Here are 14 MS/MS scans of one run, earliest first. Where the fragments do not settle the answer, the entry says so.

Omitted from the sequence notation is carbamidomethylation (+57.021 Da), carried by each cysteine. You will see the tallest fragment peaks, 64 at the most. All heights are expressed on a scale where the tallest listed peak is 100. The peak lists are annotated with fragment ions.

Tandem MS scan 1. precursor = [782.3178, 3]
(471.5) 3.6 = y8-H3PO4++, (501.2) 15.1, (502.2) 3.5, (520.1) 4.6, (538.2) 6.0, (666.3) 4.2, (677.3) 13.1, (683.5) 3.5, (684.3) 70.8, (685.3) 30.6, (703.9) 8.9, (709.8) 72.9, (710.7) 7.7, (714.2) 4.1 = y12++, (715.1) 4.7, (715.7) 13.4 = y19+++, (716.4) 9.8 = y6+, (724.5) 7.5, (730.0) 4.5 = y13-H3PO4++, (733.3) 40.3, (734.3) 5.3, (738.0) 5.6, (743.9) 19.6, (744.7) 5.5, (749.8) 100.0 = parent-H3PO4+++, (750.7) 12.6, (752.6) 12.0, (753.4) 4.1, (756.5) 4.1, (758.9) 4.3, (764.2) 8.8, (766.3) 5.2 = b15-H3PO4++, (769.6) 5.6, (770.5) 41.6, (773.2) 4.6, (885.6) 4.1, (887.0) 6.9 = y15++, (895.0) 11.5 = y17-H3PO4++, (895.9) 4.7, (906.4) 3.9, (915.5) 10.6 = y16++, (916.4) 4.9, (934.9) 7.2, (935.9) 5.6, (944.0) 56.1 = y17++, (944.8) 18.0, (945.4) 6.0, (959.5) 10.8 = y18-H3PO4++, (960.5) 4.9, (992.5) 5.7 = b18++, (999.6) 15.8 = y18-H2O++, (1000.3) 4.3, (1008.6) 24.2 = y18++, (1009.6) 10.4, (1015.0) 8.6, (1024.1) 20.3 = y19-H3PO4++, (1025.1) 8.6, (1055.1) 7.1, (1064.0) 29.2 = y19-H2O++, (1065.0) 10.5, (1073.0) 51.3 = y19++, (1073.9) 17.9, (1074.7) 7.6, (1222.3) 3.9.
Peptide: AEEEGGSEEEGSDRS[Phospho]PQESKK (prob. 95%)
Observed mass: 2343.932 Da

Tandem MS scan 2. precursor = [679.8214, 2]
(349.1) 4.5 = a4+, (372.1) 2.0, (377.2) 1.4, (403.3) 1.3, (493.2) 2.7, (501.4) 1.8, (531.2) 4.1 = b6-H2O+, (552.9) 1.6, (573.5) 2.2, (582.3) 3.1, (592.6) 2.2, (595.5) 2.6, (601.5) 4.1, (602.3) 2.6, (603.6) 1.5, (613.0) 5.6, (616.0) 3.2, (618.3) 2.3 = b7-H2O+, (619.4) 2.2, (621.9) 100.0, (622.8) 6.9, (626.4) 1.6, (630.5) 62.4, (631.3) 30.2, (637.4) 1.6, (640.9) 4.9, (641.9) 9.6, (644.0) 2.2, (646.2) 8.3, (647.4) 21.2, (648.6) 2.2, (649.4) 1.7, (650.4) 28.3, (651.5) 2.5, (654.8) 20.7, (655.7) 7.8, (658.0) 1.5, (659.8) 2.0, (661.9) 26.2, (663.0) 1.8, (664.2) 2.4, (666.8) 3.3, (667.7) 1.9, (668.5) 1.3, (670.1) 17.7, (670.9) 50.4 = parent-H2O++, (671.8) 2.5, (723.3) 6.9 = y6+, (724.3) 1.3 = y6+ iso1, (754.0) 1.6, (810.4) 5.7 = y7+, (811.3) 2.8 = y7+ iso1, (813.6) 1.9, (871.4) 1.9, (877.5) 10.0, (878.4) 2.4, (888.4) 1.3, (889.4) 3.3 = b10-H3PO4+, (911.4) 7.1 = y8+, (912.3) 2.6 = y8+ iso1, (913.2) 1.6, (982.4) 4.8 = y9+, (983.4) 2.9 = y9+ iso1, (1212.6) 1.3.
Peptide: VGGYATSPSS[Phospho]PKK (prob. 85%); alternatively VGGYATSPS[Phospho]SPKK (prob. 15%)
Observed mass: 1357.628 Da

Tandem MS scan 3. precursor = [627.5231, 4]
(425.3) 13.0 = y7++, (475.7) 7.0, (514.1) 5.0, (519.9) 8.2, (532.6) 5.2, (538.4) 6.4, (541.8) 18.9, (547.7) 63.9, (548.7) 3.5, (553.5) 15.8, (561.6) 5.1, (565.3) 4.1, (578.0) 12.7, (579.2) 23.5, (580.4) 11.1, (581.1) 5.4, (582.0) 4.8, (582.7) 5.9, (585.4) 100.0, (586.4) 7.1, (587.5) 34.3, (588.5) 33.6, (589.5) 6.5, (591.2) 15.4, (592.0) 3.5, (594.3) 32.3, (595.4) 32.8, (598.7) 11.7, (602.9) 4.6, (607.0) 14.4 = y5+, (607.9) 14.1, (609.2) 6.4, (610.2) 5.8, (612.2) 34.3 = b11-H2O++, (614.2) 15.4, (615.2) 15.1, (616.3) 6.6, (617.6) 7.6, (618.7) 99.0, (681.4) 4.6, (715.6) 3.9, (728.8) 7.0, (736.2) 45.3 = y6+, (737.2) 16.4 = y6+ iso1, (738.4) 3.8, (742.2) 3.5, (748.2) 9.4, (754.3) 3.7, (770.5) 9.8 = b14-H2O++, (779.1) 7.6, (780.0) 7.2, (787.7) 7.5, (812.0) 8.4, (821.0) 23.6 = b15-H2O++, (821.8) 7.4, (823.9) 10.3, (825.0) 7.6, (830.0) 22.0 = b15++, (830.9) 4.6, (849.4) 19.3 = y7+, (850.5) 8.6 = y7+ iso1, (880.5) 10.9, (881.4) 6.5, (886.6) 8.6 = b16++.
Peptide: KNDGVKESSES[Phospho]TNTTIEDEDTK (prob. 25%); alternatively KNDGVKESS[Phospho]ESTNTTIEDEDTK (prob. 20%); alternatively KNDGVKESSEST[Phospho]NTTIEDEDTK (prob. 20%); alternatively KNDGVKES[Phospho]SESTNTTIEDEDTK (prob. 20%)
Observed mass: 2506.063 Da

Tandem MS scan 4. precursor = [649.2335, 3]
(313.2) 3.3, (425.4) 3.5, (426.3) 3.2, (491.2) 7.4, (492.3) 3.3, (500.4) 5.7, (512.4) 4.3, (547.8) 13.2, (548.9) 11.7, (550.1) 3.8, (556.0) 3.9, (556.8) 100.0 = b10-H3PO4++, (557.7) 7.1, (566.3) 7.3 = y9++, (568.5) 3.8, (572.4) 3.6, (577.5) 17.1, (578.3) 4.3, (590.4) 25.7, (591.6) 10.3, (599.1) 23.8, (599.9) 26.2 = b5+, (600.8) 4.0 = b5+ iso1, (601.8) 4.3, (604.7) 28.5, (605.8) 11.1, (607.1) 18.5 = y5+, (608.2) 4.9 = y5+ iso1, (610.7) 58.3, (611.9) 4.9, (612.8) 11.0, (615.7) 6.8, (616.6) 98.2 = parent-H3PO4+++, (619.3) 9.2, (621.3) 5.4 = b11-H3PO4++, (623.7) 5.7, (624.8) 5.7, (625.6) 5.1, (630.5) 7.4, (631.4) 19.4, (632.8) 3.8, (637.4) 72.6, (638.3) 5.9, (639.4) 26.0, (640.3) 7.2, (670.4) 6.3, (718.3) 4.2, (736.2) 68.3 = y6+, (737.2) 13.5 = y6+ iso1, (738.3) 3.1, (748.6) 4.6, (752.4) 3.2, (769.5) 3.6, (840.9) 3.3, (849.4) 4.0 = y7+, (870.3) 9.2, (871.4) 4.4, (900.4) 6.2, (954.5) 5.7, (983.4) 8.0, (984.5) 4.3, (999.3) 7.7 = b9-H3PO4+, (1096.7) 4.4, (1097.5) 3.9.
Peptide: ESS[Phospho]ESTNT[Phospho]TIEDEDTK (prob. 20%); alternatively ES[Phospho]SESTNT[Phospho]TIEDEDTK (prob. 15%); alternatively ESS[Phospho]EST[Phospho]NTTIEDEDTK (prob. 10%); alternatively ESSES[Phospho]TNT[Phospho]TIEDEDTK (prob. 10%)
Observed mass: 1944.679 Da

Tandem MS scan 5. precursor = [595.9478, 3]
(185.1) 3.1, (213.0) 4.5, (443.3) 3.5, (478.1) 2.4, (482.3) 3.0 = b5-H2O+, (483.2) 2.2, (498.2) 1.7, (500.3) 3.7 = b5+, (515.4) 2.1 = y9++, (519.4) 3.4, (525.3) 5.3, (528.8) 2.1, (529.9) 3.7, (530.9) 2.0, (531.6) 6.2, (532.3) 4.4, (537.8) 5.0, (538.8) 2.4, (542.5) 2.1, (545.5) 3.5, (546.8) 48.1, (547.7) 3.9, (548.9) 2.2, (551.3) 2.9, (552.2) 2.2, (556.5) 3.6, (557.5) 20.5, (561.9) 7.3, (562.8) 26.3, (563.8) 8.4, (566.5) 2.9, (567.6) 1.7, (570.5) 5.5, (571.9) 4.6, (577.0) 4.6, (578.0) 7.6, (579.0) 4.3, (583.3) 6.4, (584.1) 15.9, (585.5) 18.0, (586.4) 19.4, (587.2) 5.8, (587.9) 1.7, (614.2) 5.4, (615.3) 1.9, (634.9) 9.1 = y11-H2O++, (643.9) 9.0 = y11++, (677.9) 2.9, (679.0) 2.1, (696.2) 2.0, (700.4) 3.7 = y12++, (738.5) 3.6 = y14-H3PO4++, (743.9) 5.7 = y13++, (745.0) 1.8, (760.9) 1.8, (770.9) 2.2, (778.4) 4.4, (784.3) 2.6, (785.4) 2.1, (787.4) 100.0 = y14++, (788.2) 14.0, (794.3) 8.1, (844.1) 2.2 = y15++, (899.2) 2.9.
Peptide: VISSIEQKTS[Phospho]ADGNEK (prob. 65%); alternatively VISSIEQKT[Phospho]SADGNEK (prob. 35%)
Observed mass: 1784.822 Da

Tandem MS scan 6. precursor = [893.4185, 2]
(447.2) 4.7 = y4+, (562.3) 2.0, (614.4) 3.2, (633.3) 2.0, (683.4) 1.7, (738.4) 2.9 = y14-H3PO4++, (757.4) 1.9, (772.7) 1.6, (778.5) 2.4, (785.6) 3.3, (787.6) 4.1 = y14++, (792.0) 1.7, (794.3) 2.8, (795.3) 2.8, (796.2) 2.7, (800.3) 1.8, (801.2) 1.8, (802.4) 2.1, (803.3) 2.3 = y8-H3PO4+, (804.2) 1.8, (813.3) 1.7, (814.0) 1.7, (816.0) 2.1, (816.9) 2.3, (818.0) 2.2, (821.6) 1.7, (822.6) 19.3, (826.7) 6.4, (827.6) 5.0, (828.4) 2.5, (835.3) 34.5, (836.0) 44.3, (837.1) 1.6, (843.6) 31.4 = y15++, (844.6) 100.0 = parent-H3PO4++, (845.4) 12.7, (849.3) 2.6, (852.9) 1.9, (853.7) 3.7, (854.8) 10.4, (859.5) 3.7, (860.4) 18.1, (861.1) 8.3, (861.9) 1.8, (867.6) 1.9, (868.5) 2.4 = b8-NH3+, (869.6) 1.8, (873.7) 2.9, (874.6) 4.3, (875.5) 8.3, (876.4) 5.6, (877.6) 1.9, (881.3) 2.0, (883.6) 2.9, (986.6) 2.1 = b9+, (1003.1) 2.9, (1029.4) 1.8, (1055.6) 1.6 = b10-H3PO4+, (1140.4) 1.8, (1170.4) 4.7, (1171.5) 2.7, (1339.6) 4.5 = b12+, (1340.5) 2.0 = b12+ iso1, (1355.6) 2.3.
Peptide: VISSIEQKTS[Phospho]ADGNEK (prob. 95%)
Observed mass: 1784.822 Da

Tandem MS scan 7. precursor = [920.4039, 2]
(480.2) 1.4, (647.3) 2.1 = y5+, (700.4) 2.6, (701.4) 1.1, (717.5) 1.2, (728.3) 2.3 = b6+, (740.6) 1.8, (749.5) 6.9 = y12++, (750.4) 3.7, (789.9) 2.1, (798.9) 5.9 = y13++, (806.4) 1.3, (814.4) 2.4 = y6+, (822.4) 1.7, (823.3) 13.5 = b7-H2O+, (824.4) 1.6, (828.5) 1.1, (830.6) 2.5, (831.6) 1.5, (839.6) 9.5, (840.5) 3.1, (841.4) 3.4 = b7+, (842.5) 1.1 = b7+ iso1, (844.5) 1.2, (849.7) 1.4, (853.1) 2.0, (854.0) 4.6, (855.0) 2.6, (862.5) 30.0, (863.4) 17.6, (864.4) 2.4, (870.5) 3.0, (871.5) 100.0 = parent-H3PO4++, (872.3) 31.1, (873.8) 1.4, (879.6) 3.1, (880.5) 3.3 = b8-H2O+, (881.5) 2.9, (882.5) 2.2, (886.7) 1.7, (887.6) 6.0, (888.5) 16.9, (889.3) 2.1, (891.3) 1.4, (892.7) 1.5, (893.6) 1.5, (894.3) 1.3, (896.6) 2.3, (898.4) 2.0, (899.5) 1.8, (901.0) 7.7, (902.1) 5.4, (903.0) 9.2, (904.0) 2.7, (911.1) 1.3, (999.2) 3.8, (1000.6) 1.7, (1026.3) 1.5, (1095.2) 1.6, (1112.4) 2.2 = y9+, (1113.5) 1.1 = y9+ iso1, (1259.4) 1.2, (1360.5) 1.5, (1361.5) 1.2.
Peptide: NEVHTM[Oxidation]LGQS[Phospho]TEEIR (prob. 80%); alternatively NEVHTM[Oxidation]LGQST[Phospho]EEIR (prob. 15%)
Observed mass: 1838.793 Da

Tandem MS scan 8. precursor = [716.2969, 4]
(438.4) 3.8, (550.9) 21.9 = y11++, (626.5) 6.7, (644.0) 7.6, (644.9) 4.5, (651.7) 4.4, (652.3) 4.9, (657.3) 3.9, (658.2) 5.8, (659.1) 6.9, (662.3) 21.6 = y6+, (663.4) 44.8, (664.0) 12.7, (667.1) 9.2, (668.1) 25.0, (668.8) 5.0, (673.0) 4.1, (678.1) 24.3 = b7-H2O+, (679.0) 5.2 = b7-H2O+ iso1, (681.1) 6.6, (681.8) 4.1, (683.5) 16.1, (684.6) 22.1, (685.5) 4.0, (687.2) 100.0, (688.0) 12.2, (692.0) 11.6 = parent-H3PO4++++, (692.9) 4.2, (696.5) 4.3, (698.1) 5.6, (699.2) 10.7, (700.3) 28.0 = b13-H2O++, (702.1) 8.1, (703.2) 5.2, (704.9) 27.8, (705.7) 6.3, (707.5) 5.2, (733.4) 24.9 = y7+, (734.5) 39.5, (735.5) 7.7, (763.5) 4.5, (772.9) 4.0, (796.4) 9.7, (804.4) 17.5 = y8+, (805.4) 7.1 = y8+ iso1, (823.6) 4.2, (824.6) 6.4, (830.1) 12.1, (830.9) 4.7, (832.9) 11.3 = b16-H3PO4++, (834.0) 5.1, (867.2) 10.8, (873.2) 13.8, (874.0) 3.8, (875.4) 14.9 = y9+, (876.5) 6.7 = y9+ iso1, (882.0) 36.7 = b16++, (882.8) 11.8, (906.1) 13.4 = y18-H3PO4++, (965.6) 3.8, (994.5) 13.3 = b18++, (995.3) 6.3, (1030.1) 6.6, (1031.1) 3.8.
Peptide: AEGAGT[Phospho]EEEGT[Phospho]PKESEPQAAADATEVK (prob. 50%); alternatively AEGAGTEEEGT[Phospho]PKES[Phospho]EPQAAADATEVK (prob. 20%); alternatively AEGAGT[Phospho]EEEGTPKES[Phospho]EPQAAADATEVK (prob. 15%)
Observed mass: 2861.158 Da

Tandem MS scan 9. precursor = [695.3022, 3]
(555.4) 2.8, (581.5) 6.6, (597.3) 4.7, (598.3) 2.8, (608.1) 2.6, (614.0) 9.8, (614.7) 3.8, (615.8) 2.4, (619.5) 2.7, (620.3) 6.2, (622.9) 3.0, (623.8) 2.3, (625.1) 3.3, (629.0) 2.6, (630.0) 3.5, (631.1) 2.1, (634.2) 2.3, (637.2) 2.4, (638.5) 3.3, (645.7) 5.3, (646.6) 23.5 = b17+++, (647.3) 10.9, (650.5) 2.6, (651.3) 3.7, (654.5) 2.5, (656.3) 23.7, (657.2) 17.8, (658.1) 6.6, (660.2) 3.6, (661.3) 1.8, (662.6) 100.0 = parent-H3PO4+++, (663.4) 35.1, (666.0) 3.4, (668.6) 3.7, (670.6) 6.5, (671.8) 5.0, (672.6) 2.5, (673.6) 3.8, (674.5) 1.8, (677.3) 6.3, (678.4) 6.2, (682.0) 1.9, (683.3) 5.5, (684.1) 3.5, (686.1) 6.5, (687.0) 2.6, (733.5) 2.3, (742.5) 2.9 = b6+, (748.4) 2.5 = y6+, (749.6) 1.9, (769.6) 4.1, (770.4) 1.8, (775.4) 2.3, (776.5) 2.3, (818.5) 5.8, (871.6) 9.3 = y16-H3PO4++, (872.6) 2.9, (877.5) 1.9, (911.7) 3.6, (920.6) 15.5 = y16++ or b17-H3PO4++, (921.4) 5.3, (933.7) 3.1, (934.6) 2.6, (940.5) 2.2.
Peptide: IMGFHRPGSGS[Phospho]EEENQTK (prob. 50%); alternatively IMGFHRPGS[Phospho]GSEEENQTK (prob. 40%)
Observed mass: 2082.885 Da

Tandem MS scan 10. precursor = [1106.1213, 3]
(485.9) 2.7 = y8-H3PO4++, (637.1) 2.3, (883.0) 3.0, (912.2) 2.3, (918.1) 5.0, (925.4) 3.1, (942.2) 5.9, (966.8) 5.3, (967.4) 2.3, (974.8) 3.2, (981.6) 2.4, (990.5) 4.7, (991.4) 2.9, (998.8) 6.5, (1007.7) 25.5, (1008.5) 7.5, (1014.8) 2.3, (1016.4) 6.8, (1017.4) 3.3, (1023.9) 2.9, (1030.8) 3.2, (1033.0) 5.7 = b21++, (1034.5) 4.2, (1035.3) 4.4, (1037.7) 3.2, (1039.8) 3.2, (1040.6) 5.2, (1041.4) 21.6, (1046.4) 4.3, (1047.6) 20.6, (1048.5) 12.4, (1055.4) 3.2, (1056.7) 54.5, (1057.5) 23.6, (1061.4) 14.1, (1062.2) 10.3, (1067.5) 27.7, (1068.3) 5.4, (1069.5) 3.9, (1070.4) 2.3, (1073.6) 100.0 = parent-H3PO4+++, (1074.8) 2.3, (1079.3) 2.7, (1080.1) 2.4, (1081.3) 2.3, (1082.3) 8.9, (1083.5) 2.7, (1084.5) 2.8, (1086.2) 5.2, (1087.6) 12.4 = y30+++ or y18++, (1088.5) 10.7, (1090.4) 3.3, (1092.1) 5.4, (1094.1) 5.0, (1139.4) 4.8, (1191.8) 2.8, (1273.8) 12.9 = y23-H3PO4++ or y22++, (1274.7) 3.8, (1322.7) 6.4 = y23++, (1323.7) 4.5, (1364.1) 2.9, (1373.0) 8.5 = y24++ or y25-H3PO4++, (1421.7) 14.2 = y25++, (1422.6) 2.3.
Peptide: GDGGSTPTPGDSLQNPDTAS[Phospho]EALSEPES[Phospho]QRR (prob. 35%); alternatively GDGGSTPTPGDSLQNPDTAS[Phospho]EALS[Phospho]EPESQRR (prob. 30%); alternatively GDGGSTPTPGDSLQNPDT[Phospho]ASEALSEPES[Phospho]QRR (prob. 5%); alternatively GDGGSTPTPGDSLQNPDTASEALS[Phospho]EPES[Phospho]QRR (prob. 5%)
Observed mass: 3315.342 Da

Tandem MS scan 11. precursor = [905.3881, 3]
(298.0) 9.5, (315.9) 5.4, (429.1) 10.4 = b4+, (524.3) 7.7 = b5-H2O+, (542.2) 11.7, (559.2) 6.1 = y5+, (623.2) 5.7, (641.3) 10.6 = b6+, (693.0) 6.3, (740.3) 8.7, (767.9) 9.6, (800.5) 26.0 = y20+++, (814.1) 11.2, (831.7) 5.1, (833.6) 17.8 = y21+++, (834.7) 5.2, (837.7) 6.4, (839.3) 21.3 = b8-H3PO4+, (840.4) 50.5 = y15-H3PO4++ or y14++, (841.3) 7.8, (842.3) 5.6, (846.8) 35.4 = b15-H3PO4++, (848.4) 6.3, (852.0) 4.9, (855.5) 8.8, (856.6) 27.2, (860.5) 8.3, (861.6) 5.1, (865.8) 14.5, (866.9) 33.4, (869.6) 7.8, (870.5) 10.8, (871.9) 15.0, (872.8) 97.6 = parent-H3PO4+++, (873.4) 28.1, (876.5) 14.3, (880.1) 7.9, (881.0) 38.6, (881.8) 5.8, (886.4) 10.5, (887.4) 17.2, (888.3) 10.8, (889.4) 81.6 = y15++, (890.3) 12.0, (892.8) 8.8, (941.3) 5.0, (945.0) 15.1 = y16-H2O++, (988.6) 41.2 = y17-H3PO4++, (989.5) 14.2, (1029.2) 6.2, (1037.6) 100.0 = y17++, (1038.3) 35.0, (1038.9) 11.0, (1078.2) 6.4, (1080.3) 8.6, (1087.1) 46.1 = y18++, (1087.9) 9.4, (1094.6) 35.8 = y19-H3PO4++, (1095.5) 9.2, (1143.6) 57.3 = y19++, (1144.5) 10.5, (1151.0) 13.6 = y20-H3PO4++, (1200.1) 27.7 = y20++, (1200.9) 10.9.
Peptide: DTVIIVS[Phospho]EPSEDEES[Phospho]HDLPSVTR (prob. 20%); alternatively DTVIIVS[Phospho]EPS[Phospho]EDEESHDLPSVTR (prob. 15%); alternatively DTVIIVSEPS[Phospho]EDEES[Phospho]HDLPSVTR (prob. 10%); alternatively DTVIIVS[Phospho]EPSEDEESHDLPSVT[Phospho]R (prob. 10%)
Observed mass: 2713.142 Da

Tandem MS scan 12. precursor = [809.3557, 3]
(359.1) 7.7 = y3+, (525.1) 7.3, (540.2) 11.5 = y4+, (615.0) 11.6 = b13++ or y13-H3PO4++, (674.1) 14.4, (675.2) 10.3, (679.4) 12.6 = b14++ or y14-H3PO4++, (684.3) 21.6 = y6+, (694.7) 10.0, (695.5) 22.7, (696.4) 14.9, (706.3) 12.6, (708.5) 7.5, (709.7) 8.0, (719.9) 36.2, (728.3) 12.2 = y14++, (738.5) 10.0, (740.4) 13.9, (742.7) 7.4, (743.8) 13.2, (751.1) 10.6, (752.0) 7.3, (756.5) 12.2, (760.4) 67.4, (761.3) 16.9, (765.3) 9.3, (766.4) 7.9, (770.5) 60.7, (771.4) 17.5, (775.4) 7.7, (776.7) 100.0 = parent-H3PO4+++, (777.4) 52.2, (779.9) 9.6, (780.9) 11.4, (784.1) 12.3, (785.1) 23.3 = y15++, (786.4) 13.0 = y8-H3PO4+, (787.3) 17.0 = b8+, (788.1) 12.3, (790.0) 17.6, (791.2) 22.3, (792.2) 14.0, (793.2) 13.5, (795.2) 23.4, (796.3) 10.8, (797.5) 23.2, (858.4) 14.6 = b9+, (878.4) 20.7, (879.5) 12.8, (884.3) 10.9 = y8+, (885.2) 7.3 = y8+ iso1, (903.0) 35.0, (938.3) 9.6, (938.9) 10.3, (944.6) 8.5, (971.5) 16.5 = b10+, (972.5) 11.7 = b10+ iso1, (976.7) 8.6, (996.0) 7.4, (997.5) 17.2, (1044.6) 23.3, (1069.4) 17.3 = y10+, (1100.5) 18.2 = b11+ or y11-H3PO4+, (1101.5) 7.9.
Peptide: LAGDMGELALEGAEGQAEGST[Phospho]PDK (prob. 80%); alternatively LAGDMGELALEGAEGQAEGS[Phospho]TPDK (prob. 10%)
Observed mass: 2425.045 Da

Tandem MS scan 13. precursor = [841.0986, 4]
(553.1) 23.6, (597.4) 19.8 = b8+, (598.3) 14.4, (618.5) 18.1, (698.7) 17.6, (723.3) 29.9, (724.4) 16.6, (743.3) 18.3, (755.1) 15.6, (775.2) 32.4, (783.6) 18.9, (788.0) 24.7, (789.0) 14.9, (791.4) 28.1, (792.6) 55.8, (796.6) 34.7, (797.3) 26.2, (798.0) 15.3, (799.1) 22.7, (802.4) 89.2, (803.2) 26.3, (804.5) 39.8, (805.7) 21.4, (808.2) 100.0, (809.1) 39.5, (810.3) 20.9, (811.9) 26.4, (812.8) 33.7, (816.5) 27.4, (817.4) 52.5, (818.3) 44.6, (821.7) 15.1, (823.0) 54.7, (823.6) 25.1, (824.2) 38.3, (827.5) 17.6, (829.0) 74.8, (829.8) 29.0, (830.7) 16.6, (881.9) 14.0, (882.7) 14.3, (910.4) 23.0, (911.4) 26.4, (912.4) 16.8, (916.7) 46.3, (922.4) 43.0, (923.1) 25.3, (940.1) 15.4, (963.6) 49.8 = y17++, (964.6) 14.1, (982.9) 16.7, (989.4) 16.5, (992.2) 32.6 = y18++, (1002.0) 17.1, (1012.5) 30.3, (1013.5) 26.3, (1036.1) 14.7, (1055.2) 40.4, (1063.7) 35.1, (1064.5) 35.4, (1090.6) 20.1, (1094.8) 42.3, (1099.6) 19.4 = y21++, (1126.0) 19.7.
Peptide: GGPEGGAAPAAPCAAGSGPADTEMEEVFDHGS[Phospho]PGK (prob. 35%); alternatively GGPEGGAAPAAPCAAGSGPADT[Phospho]EMEEVFDHGSPGK (prob. 15%)
Observed mass: 3360.365 Da

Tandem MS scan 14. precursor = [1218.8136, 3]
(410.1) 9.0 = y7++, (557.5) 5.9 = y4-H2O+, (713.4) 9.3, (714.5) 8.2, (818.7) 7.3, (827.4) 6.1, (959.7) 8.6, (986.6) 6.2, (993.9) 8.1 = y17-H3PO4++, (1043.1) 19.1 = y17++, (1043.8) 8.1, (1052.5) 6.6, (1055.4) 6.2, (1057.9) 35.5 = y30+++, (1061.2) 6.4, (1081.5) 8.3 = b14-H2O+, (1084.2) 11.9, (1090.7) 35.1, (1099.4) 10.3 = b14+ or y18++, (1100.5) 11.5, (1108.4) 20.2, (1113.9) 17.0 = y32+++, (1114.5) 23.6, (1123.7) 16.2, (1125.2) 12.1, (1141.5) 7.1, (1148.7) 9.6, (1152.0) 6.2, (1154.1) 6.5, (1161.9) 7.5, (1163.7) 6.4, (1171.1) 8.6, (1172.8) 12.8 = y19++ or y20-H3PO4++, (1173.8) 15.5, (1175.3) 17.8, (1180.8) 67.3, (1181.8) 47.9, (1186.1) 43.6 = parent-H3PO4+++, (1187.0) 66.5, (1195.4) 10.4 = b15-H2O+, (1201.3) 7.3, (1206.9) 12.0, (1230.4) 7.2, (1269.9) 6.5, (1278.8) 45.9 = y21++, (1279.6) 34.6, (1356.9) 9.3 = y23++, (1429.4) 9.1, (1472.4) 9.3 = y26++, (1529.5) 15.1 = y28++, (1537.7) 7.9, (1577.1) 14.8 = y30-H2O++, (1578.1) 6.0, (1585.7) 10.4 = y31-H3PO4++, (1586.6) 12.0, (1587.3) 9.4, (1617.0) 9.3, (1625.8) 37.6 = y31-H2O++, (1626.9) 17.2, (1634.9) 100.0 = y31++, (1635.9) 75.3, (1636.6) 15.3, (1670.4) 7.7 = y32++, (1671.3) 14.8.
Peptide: [Acetyl]-AAMAPGGGGSGSGVNPFLS[Phospho]DS[Phospho]DEDDDEVAATEDRR (prob. 70%); alternatively [Acetyl]-AAMAPGGGGSGSGVNPFLS[Phospho]DSDEDDDEVAAT[Phospho]EDRR (prob. 15%)
Observed mass: 3653.419 Da

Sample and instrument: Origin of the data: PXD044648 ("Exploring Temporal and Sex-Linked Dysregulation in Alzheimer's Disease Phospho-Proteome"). The sample is from Mus musculus. Conditions of this sample: material: hippocampus; time: 9 months of age; extract: TiO2-enriched phosphopeptides. Protease for the digest: trypsin. Tandem mass spectra were obtained on LTQ Orbitrap Elite by means of CID fragmentation. Fragment m/z values are accurate only to about 0.5.